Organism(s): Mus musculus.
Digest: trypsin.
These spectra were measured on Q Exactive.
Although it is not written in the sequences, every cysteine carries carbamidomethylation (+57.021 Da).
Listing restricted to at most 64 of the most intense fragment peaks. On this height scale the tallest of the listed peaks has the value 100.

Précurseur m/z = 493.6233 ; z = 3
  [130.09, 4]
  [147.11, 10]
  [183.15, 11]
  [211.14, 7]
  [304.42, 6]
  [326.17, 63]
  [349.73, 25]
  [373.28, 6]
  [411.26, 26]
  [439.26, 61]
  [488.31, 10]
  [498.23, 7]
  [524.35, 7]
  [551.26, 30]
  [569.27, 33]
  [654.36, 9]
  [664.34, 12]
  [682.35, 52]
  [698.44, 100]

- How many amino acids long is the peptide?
  14 residues long.

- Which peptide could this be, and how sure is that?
  GTTHTALVPLDLIK - very high, 99%

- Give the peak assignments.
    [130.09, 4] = y1-NH3
  [147.11, 10] = y1
  [183.15, 11] = PL-CO internal
  [211.14, 7] = PL internal
  [304.42, 6] = unknown
  [326.17, 63] = PLD internal
  [349.73, 25] = y6^2
  [373.28, 6] = y3
  [411.26, 26] = unknown
  [439.26, 61] = PLDL internal
  [488.31, 10] = y4
  [498.23, 7] = b5
  [524.35, 7] = unknown
  [551.26, 30] = b6-H2O
  [569.27, 33] = b6
  [654.36, 9] = a7
  [664.34, 12] = b7-H2O
  [682.35, 52] = b7
  [698.44, 100] = y6

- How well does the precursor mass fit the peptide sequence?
  The calculated m/z comes out at 493.6241, for an error of -1.6 ppm.

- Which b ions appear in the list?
  b5, b6 and b7.

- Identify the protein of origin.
  Solute carrier family 25 member 3 (Slc25a3, G5E902), residues 73 to 86.